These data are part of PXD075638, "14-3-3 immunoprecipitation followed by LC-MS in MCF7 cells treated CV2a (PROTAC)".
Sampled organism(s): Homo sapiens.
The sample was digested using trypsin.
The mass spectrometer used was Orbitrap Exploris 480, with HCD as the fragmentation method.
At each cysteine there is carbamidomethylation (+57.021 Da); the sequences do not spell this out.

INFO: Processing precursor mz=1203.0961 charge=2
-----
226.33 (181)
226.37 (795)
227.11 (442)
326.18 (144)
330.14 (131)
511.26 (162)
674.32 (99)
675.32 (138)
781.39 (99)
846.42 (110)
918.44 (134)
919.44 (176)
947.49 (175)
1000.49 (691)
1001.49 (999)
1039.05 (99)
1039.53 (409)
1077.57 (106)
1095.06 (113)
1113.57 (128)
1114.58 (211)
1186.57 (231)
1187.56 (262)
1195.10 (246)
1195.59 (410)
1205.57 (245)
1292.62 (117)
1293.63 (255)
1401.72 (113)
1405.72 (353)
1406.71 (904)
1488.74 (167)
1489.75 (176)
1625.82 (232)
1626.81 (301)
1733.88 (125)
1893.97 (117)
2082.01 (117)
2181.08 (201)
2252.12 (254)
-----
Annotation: 227.11 (y2 +AH), 326.18 (y3 +V), 511.26 (y5 +GQ), 674.32 (y6 +Y), 1000.49 (y10), 1113.57 (y11 +I), 330.14 (b3 +SNQ), 781.39 (b8), 918.44 (b9 +H), 1292.62 (b13), 1405.72 (b14 +I)
Possible identities:
1) SNQPSPAVHSSTVIPTGAYGQVAH (0.90)
Molecular formula: C104H161N31O35; Calculated monoisotopic mass: 2404.1771 Da; Precursor error: +0.2 ppm; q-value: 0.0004; Protein: Protein TANC2 (TANC2, Q9HCD6); Species: Homo sapiens; Observed mass: 2404.178 Da; Stretches of unproven order: S1-Q3, P4-V8, S10-V13, P15-A18, G20-Q21, A23-H24